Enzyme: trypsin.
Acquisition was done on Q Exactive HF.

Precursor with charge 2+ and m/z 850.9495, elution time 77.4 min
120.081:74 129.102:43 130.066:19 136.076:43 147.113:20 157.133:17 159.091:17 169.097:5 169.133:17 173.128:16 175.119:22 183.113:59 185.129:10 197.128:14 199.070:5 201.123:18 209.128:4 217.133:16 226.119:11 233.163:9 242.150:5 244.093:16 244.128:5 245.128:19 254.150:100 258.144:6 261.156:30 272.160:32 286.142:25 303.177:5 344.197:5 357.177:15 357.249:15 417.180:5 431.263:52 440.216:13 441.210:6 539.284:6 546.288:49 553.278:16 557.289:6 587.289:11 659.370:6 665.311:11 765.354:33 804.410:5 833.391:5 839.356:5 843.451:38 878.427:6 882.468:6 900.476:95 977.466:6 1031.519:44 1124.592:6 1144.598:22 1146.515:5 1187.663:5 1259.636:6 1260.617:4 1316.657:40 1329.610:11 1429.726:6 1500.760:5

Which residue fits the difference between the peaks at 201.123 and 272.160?
The gap amounts to 71.037; the matching residue is alanine (A) at residue mass 71.037.

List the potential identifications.
1. VTAIGDLMGPSIN(+0.98)GLNK	99%

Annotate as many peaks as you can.
147.113 [y1+] | 261.156 [y2+] | 431.263 [y4+] | 546.288 [y5+] | 659.370 [y6+] | 843.451 [y8+] | 900.476 [y9+] | 1031.519 [y10+] | 1144.598 [y11+] | 1259.636 [y12+] | 1316.657 [y13+] | 1429.726 [y14+] | 1500.760 [y15+] | 201.123 [b2+] | 272.160 [b3+] | 557.289 [b6+] | 129.102 [y1-H2O+] | 244.128 [y2-NH3+] | 882.468 [y9-H2O+] | 183.113 [b2-H2O+] | 254.150 [b3-H2O+] | 539.284 [b6-H2O+] | 173.128 [a2+] | 157.133 [int AI-CO] | 185.129 [int AI] | 242.150 [int AIG] | 357.177 [int AIGD] | 417.180 [int GDLM]

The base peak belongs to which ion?
The peak at m/z 254.150 is b3-H2O+: the first 3 residues (VTA), charge 1+ after loss of water.

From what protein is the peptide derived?
Uncharacterized protein (DPMN_036568, A0A9D4M9N4), residues 271 to 287.